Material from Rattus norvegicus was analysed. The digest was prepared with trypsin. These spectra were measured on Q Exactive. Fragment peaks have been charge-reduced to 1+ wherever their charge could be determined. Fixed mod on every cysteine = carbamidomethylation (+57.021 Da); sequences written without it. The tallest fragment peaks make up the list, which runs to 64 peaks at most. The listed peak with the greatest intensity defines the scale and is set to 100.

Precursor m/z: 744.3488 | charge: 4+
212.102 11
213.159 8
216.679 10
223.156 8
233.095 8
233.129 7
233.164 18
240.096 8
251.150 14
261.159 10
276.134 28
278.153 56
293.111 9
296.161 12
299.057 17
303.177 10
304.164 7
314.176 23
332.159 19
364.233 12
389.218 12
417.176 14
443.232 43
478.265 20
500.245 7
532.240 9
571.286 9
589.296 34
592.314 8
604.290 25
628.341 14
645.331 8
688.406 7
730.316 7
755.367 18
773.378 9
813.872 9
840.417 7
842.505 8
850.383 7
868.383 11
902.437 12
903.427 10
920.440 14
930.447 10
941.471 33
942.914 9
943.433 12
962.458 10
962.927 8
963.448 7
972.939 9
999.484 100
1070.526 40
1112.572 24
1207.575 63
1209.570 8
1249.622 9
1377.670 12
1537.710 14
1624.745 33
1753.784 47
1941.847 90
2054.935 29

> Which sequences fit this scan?
EALFQPSFLGMESCGIHETTFNSIMK, very high

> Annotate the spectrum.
[(223.156, "internal-IH-CO"), (233.164, "internal-LF-CO"), (251.150, "internal-IH"), (261.159, "internal-LF"), (276.134, "internal-FQ"), (278.153, "y2+"), (296.161, "b3-H2O+"), (332.159, "internal-PSF"), (389.218, "internal-LFQ"), (443.232, "b4-H2O+"), (478.265, "y4+"), (571.286, "b5-H2O+"), (589.296, "b5+"), (592.314, "y5+"), (604.290, "y10++"), (755.367, "b7-H2O+"), (773.378, "b7+"), (840.417, "y7+"), (868.383, "y15-H2O++"), (902.437, "b8-H2O+"), (903.427, "b8-NH3+"), (920.440, "b8+"), (941.471, "y8+"), (942.914, "y16++"), (962.927, "y17-NH3++"), (1070.526, "y9+"), (1207.575, "y10+"), (1377.670, "y12+"), (1537.710, "y13+"), (1624.745, "y14+"), (1753.784, "y15+"), (1941.847, "y17+"), (2054.935, "y18+")]

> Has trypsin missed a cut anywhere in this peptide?
It has none.